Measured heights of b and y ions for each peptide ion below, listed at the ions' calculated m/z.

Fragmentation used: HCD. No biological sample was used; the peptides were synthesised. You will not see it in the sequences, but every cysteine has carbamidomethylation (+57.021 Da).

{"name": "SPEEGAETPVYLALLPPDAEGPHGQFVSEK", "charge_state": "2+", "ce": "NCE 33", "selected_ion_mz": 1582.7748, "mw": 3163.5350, "mz": [314.1347, 363.1874, 443.1772, 500.1987, 571.2358, 700.2784, 794.4043, 801.3261, 997.4473, 1028.5160, 1085.5375, 1285.6172, 1344.6318, 1400.6440, 1497.6969, 1594.7496, 1707.8336], "int": [47, 32, 73, 50, 93, 100, 96, 191, 54, 71, 162, 94, 54, 54, 75, 1000, 82], "assignment": ["b3", "y3", "b4", "b5", "b6", "b7", "y7", "b8", "b10", "y9", "y10", "y12", "b13", "y13", "y14", "y15", "y16"]}

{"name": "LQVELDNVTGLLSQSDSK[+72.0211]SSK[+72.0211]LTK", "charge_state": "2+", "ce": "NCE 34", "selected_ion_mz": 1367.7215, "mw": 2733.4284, "mz": [147.1128, 242.1499, 248.1605, 341.2183, 361.2445, 470.2609, 561.3607, 583.3450, 648.3926, 698.3719, 735.4247, 911.4833, 912.4835, 935.5408, 1012.5309, 1022.5728, 1069.5524, 1137.5997, 1224.6318, 1352.6903, 1439.7224, 1552.8064, 1665.8905, 1722.9120, 1823.9597], "int": [85, 1000, 244, 318, 155, 307, 252, 60, 347, 79, 526, 177, 104, 141, 45, 389, 48, 185, 332, 106, 509, 380, 98, 197, 236], "assignment": ["y1", "b2", "y2", "b3", "y3", "b4", "y4", "b5", "y5", "b6", "y6", "b8", "y16++", "y7", "b9", "y8", "b10", "y9", "y10", "y11", "y12", "y13", "y14", "y15", "y16"]}

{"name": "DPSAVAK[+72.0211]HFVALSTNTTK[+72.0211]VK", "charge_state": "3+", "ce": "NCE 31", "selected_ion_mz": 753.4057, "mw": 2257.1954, "mz": [147.1128, 213.0870, 246.1812, 274.1761, 300.1190, 371.1561, 371.1925, 432.2453, 439.7220, 446.2973, 470.2245, 475.7613, 513.2562, 532.3033, 541.2617, 547.3450, 562.7904, 598.3090, 617.3561, 648.3926, 741.3777, 759.4197, 762.4356, 859.4778, 863.4833, 878.4366, 894.9963, 944.5306, 950.5153, 980.0491, 1007.0180, 1023.5651, 1025.5051, 1056.5522, 1063.5994, 1124.5735, 1134.6365, 1195.6106, 1233.7048, 1308.6947, 1380.7733, 1517.8323], "int": [209, 514, 180, 112, 449, 319, 12, 5, 113, 247, 400, 28, 277, 25, 91, 317, 100, 278, 5, 134, 184, 199, 509, 92, 354, 55, 116, 331, 1000, 127, 31, 162, 259, 8, 582, 170, 548, 352, 355, 41, 251, 91], "assignment": ["y1", "b2", "y2", "y4++", "b3", "b4", "b7++", "y7++", "b8++", "y3", "b5", "y8++", "b9++", "y9++", "b6", "y4", "b10++", "b11++", "y11++", "y5", "b7", "y13++", "y6", "y14++", "y7", "b8", "y15++", "y16++", "y8", "y17++", "b18++", "y18++", "b9", "b19++", "y9", "b10", "y10", "b11", "y11", "b12", "y12", "y13"]}

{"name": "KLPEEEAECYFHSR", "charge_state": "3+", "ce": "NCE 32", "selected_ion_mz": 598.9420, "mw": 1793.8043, "mz": [175.1190, 242.1863, 262.1510, 273.6428, 363.6871, 399.2056, 399.2099, 435.1898, 535.2296, 546.2783, 597.3243, 664.2722, 698.8081, 709.3416, 726.3668, 728.7935, 777.3199, 797.4039, 833.8619, 869.3723, 926.4465, 998.4149, 1069.4520, 1086.4772, 1198.4946, 1327.5372, 1456.5797], "int": [1000, 233, 278, 12, 19, 381, 381, 75, 93, 262, 8, 44, 11, 162, 40, 74, 723, 82, 26, 264, 66, 83, 163, 19, 5, 101, 26], "assignment": ["y1", "b2", "y2", "y4++", "b6++", "b7++", "y3", "y6++", "y8++", "y4", "b5", "y10++", "b11++", "y5", "b6", "y11++", "y12++", "b7", "y13++", "y6", "b8", "y7", "y8", "b9", "y9", "y10", "y11"]}

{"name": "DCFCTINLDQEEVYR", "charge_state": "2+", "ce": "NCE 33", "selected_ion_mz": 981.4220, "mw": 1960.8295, "mz": [175.1190, 276.0649, 338.1823, 423.1333, 437.2507, 566.2933, 583.1639, 684.2116, 695.3359, 823.3945, 938.4214, 1024.4226, 1051.5055, 1165.5483, 1278.6324, 1379.6802, 1539.7108, 1686.7792], "int": [207, 755, 209, 232, 160, 168, 26, 23, 112, 511, 486, 18, 282, 1000, 363, 364, 214, 59], "assignment": ["y1", "b2", "y2", "b3", "y3", "y4", "b4", "b5", "y5", "y6", "y7", "b8", "y8", "y9", "y10", "y11", "y12", "y13"]}

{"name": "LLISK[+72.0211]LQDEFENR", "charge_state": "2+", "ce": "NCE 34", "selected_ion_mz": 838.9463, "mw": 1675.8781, "mz": [175.1190, 227.1754, 289.1619, 340.2595, 418.2045, 427.2915, 565.2729, 625.8042, 627.4076, 669.3203, 694.3155, 740.4916, 809.3424, 937.4010, 1050.4851, 1250.6012, 1337.6332, 1450.7173, 1563.8013], "int": [160, 704, 229, 81, 101, 67, 210, 16, 72, 15, 351, 12, 395, 689, 998, 333, 1000, 352, 18], "assignment": ["y1", "b2", "y2", "b3", "y3", "b4", "y4", "y9++", "b5", "y10++", "y5", "b6", "y6", "y7", "y8", "y9", "y10", "y11", "y12"]}

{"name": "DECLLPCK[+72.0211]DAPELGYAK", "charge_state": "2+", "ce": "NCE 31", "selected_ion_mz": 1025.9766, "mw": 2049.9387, "mz": [147.1128, 218.1499, 245.0768, 381.2133, 438.2347, 551.3188, 680.3614, 777.4141, 823.9266, 848.4512, 917.4053, 963.4782, 968.4632, 1088.4751, 1163.5942, 1500.6345], "int": [397, 203, 325, 69, 253, 199, 5, 1000, 13, 412, 29, 206, 60, 21, 77, 9], "assignment": ["y1", "y2", "b2", "y3", "y4", "y5", "y6", "y7", "y14++", "y8", "b15++", "y9", "y16++", "b8", "y10", "b12"]}

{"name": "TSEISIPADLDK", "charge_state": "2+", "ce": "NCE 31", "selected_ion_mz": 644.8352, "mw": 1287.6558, "mz": [147.1128, 189.0870, 262.1397, 318.1296, 375.2238, 431.2137, 486.2740, 490.2508, 518.2457, 658.3406, 771.4247, 858.4567, 914.4465, 971.5408, 1100.5834], "int": [843, 273, 123, 415, 185, 63, 12, 121, 64, 1000, 284, 460, 7, 229, 11], "assignment": ["y1", "b2", "y2", "b3", "y3", "b4", "y9++", "y4", "b5", "y6", "y7", "y8", "b9", "y9", "y10"]}

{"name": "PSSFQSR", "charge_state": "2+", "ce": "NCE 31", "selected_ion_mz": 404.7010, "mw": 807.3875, "mz": [175.1190, 185.0921, 262.1510, 269.1426, 272.1241, 312.6586, 390.2096, 419.1925, 537.2780, 547.2511, 624.3100, 634.2831, 711.3420], "int": [73, 216, 57, 8, 36, 6, 91, 4, 134, 13, 573, 8, 1000], "assignment": ["y1", "b2", "y2", "y4++", "b3", "y5++", "y3", "b4", "y4", "b5", "y5", "b6", "y6"]}

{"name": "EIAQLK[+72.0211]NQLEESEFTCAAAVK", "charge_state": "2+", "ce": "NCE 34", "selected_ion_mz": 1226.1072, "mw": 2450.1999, "mz": [147.1128, 243.1339, 314.1711, 317.2183, 388.2554, 442.2296, 459.2926], "int": [767, 1000, 515, 430, 723, 894, 648], "assignment": ["y1", "b2", "b3", "y3", "y4", "b4", "y5"]}

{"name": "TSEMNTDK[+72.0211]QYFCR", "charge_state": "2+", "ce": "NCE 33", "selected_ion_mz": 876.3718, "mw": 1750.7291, "mz": [175.1190, 189.0870, 318.1296, 449.1701, 563.2130, 1417.5940], "int": [979, 574, 1000, 95, 85, 264], "assignment": ["y1", "b2", "b3", "b4", "b5", "b11"]}

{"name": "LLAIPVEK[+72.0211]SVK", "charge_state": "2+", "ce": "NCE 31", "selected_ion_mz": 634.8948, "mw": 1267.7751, "mz": [147.1128, 227.1754, 246.1812, 298.2125, 333.2133, 411.2966, 429.7502, 486.2922, 533.3293, 662.3719, 761.4404, 858.4931, 971.5771, 1023.6085, 1042.6143, 1155.6984], "int": [88, 672, 13, 874, 13, 45, 194, 19, 83, 54, 53, 1000, 78, 1, 202, 4], "assignment": ["y1", "b2", "y2", "b3", "y3", "b4", "y7++", "y8++", "y4", "y5", "y6", "y7", "y8", "b9", "y9", "y10"]}